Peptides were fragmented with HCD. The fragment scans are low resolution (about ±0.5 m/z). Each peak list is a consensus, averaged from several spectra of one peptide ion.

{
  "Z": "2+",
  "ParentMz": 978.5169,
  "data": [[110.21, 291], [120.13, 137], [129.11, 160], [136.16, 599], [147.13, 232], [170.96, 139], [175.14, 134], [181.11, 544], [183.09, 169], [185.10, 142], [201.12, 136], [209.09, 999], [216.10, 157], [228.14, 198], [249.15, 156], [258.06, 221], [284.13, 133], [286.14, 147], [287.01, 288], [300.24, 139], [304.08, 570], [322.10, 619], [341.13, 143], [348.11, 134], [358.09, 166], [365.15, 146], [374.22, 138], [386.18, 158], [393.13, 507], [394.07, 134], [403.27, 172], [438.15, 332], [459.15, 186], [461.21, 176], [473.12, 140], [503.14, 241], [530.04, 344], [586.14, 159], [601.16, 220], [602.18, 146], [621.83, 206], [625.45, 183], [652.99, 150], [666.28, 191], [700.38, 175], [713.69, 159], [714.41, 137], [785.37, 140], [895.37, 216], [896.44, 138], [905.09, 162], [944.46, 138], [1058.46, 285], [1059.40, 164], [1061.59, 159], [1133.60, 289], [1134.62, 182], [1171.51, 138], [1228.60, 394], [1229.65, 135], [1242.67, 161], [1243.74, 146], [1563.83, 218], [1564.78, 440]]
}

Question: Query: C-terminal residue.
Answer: Lysine [K].

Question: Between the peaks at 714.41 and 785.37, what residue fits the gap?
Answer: Spacing 70.96 -> alanine (A), residue mass 71.04.

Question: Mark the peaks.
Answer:
136.16,imm(Y)
147.13,y_1
181.11,a_2
209.09,b_2
258.06,y_2-NH3
304.08,b_3-H2O
322.10,b_3
365.15,a_4
393.13,b_4
394.07,b_4 iso1
438.15,y_3
530.04,b_9++
621.83,b_11++
714.41,y_5
785.37,y_6
895.37,b_8
896.44,b_8 iso1
1058.46,b_9
1059.40,b_9 iso1
1061.59,y_8
1171.51,b_10
1242.67,b_11
1243.74,b_11 iso1
1563.83,y_12

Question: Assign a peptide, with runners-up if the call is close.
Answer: HALAPYLEYIAYLYQK, very high, 99%

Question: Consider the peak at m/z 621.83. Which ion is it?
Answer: The peak at m/z 621.83 is the ion b_11++, which here means the first 11 residues (HALAPYLEYIA), charge 2+.

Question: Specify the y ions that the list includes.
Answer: y1, y3, y5, y6, y8 and y12.

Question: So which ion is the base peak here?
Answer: m/z 209.09 is labelled b_2, which refers to the first 2 residues (HA), charge 1+.

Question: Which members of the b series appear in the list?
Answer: b2, b3, b4, b8, b9, b10 and b11.